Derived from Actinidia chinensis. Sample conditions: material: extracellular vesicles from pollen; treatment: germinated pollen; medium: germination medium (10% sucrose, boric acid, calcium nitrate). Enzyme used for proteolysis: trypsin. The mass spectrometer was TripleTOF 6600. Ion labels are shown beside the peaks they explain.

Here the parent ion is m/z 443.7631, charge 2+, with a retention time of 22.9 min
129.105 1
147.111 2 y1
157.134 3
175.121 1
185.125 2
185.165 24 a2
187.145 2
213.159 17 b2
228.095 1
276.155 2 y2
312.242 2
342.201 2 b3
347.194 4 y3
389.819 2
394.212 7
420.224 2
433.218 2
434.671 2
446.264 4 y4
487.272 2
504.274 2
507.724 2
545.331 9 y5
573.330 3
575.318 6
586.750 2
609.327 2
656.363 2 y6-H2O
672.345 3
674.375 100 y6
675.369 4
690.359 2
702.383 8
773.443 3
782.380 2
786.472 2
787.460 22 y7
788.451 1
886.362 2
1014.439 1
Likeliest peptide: VLEVVAEK
Chance of being right: 0.90
Formula: C40H71N9O13
Theoretical neutral mass: 885.5171 Da
Intensity explained: 73%
Backbone bonds with an ion: 7 of 7
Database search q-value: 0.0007
Neutral mass: 885.512 Da
Stretches of unproven order: none